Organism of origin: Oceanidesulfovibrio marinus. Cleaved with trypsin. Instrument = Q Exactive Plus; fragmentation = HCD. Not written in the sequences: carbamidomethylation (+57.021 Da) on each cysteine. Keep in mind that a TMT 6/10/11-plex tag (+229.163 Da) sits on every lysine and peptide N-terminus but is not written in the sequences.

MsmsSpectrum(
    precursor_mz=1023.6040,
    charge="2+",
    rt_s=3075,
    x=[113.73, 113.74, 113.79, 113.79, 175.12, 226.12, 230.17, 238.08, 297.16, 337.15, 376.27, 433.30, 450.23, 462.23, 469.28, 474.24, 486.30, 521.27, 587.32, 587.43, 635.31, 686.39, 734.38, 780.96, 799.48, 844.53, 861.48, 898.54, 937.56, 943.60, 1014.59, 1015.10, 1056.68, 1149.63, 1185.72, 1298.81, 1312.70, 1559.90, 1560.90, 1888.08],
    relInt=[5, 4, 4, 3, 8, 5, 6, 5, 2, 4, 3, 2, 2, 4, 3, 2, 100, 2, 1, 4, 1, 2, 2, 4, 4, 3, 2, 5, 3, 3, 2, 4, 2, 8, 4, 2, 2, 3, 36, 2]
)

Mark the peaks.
{"y1": 175.12, "y4": 486.30, "y7": 861.48, "b1": 587.43, "b3": 844.53, "b4": 943.60, "b5": 1056.68, "b6": 1185.72, "b7": 1298.81, "b9": 1560.90, "b9++": 780.96, "y4-NH3": 469.28, "p-H2O++": 1014.59, "p-NH3++": 1015.10, "tag ion": 230.17}

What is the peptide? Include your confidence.
KQEVLEIFDPLTR, probability 0.99

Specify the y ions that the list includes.
y1, y4 and y7.

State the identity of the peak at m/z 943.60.
m/z 943.60: b4, the first 4 residues (KQEV), charge 1+.